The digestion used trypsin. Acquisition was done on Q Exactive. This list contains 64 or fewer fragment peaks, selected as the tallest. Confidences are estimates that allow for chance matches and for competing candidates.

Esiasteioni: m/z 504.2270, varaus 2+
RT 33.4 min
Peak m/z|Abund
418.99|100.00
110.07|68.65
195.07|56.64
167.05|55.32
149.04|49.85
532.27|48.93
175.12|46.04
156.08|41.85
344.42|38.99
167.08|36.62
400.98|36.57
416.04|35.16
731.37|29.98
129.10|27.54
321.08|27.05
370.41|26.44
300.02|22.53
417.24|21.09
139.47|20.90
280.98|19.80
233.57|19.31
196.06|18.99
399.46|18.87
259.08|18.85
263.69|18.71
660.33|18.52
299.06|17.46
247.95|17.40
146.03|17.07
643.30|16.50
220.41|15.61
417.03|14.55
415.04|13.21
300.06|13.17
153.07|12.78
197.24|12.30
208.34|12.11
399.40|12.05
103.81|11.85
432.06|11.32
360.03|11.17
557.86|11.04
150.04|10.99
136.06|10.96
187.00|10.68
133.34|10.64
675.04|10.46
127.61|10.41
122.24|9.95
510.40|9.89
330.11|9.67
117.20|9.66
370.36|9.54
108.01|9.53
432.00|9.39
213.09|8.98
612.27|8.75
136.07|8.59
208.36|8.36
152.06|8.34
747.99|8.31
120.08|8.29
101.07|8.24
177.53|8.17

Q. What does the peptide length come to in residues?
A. Its length is 8 residues.

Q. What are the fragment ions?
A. 175.12 (y1), 417.24 (y3), 532.27 (y4), 660.33 (y5), 731.37 (y6), 643.30 (y5-NH3), 213.09 (b2-CH4SO), 259.08 (b2-H2O), 330.11 (b3-H2O), 101.07 (Imm-Q)

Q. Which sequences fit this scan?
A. {"EM(+15.99)AQDELR": 0.99}

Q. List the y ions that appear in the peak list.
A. y1, y3, y4, y5 and y6.

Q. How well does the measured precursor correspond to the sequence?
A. Referenced to the computed m/z of 504.2268, the error is +0.5 ppm.

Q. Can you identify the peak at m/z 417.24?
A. m/z 417.24 is identified as y3, representing the last 3 residues (ELR), charge 1+.